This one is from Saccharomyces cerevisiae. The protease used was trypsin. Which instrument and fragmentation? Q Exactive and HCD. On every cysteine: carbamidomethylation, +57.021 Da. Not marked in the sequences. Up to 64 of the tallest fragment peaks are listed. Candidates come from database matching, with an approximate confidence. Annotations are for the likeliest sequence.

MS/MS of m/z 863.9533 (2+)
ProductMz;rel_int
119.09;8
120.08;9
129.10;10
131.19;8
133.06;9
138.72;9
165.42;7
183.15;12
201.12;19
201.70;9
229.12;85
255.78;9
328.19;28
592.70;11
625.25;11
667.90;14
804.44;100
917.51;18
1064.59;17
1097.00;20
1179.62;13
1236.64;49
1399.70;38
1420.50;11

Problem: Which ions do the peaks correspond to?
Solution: 120.08: immonium F, 201.12: a2, 229.12: b2, 328.19: b3, 804.44: y7, 917.51: y8, 1064.59: y9, 1179.62: y10, 1236.64: y11, 1399.70: y12

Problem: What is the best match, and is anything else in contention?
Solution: VEVYGDFLPTNFLGR
Probability: 90%